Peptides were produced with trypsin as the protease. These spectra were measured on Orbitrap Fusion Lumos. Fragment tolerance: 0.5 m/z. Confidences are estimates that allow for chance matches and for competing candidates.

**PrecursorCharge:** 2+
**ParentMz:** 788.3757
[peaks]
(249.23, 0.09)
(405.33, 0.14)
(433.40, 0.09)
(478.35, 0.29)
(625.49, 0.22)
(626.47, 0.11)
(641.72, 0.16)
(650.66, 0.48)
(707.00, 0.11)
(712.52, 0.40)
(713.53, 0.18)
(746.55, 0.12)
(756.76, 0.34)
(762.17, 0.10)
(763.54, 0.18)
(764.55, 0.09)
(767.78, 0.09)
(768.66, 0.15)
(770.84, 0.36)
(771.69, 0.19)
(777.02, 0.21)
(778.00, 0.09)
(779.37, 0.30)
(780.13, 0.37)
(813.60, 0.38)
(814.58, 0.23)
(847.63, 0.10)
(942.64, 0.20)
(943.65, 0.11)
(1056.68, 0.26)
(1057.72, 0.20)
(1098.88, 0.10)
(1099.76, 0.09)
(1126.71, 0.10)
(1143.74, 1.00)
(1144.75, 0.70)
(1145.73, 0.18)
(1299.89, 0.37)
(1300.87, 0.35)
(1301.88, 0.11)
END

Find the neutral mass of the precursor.
1574.737 Da, calculated as (m/z − 1.00728) × 2.

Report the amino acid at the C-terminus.
The residue is arginine (R).

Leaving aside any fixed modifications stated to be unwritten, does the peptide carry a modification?
Yes, it carries oxidation on M13.

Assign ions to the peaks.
[(478.35, "y4"), (625.49, "y5 +F"), (712.52, "y6 +S"), (813.60, "y7 +T"), (942.64, "y8 +E"), (1056.68, "y9 +N"), (1143.74, "y10 +S"), (1299.89, "y12 +GV"), (650.66, "y12^2+"), (707.00, "y13^2+ +I"), (433.40, "b4"), (763.54, "b7 +SNE"), (1126.71, "y10-NH3"), (641.72, "y12-H2O^2+"), (746.55, "b7-NH3"), (847.63, "b8-NH3"), (249.23, "a2"), (405.33, "a4"), (779.37, "precursor-H2O^2+"), (626.47, "y5 iso1"), (713.53, "y6 iso1"), (764.55, "b7 iso1"), (814.58, "y7 iso1"), (943.65, "y8 iso1"), (1057.72, "y9 iso1"), (1144.75, "y10 iso1"), (1300.87, "y12 iso1")]

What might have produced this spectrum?
YIGVSNETSFGVM(ox)R, probability 0.99

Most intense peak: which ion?
That's y10 at m/z 1143.74, in other words the last 10 residues (SNETSFGVMR), charge 1+.